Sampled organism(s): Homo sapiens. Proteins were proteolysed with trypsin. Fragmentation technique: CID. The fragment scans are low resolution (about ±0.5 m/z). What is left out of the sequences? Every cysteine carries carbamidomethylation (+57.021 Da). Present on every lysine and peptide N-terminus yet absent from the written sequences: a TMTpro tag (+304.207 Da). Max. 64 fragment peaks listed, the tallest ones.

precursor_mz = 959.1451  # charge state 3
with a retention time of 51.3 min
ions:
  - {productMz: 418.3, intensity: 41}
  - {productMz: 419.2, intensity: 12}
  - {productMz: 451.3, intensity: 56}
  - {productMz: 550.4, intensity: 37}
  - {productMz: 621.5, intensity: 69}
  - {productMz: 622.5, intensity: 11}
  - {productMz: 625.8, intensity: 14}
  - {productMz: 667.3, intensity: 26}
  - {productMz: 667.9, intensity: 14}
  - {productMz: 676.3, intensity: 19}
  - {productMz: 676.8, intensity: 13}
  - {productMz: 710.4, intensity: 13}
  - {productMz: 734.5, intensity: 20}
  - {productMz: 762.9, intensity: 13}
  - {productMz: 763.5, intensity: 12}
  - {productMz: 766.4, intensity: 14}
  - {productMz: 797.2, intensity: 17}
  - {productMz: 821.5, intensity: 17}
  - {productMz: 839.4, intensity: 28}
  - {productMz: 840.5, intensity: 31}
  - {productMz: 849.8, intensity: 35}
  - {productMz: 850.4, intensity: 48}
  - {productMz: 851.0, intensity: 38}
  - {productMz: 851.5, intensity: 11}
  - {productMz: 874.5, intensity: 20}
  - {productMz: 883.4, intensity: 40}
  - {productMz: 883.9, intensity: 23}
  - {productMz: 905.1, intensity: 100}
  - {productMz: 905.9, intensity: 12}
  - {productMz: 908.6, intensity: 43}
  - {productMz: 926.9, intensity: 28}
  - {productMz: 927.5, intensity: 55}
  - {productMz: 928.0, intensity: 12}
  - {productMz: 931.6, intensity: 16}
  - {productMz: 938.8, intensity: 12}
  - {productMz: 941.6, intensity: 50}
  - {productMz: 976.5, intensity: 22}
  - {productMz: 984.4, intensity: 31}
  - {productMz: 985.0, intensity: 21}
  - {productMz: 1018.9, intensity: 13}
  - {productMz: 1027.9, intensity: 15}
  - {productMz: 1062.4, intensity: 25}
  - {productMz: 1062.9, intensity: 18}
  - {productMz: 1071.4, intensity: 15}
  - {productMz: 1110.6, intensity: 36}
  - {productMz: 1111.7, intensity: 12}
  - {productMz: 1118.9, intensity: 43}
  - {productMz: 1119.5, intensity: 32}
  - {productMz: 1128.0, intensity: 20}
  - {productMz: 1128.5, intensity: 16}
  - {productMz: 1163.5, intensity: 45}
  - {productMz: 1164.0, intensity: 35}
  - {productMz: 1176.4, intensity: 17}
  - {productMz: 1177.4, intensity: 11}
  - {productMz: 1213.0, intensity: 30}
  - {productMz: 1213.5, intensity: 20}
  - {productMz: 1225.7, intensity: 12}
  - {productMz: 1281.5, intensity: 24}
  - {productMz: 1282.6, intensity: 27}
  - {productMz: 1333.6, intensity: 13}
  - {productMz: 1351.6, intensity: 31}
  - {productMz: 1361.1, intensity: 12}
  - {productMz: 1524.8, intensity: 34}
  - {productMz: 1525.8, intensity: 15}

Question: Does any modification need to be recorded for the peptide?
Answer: No.

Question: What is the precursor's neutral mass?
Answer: First m/z − 1.00728, then × 3: 2874.413 Da.

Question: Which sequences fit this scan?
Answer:
* EYIEHCNTPTTDSDSSIAVK: very high

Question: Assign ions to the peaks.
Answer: 451.3 is y1, 550.4 is y2, 621.5 is y3, 622.5 is y3 isotope, 625.8 is b7^2+, 676.3 is b8^2+, 710.4 is b3, 734.5 is y4, 762.9 is y12^2+, 766.4 is b10-H2O^2+, 821.5 is y5, 839.4 is b4, 874.5 is b12-H2O^2+, 883.4 is b12^2+, 908.6 is y6, 926.9 is b13^2+, 976.5 is b5, 984.4 is b14^2+, 1018.9 is y16^2+ or b15-H2O^2+, 1027.9 is b15^2+, 1062.4 is b16-H2O^2+, 1071.4 is b16^2+, 1110.6 is y8, 1111.7 is y8 isotope, 1128.0 is b17^2+, 1163.5 is b18^2+, 1225.7 is y9, 1333.6 is b8-H2O, 1351.6 is b8, 1524.8 is y12, 1525.8 is y12 isotope